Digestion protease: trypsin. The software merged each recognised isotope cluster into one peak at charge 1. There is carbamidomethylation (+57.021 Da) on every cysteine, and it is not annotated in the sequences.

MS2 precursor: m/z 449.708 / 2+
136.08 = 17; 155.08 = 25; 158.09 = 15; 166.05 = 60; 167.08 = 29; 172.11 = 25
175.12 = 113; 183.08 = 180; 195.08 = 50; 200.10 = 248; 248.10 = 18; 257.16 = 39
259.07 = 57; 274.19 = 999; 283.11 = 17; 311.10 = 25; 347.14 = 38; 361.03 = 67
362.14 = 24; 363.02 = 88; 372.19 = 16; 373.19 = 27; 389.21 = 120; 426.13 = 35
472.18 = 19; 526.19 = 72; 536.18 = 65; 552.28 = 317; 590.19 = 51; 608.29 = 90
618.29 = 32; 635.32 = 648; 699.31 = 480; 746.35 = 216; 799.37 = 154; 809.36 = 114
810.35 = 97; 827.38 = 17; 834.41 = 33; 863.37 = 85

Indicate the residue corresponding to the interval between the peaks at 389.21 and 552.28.
Taking the difference yields 163.07, in agreement with tyrosine (Y), residue mass 163.06.

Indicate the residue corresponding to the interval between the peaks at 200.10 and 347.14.
Gap 147.04: methionine (M) with oxidation, residue mass 147.04.

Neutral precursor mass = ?
The value is 897.401 Da, the product of (m/z − 1.00728) and 2.

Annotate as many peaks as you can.
y1 +R at 175.12, y2 +V at 274.19, y3 +D at 389.21, y4 +Y at 552.28, y5 +M(+15.99) at 699.31, y6 +Q at 827.38, b2 +AQ at 200.10, b3 +M(+15.99) at 347.14, y1-17 at 158.09, y2-17 at 257.16, y3-17 at 372.19, y5-64 at 635.32, y6-18 at 809.36, y6-17 at 810.35, b2-17 at 183.08, a2 at 172.11, int. M(+15.99)Y-28 at 283.11, int. M(+15.99)Y at 311.10, int. M(+15.99)YD at 426.13, Imm-Y at 136.08

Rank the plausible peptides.
AQM(+15.99)YDVR
Certainty: 99%

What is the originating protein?
Malic enzyme (LOC118269578, A0A9R0D596, Spodoptera frugiperda), residues 629 to 635 (not unique: other genes encoding it, 2).

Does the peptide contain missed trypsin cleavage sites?
Zero.

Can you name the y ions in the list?
y1, y2, y3, y4, y5 and y6.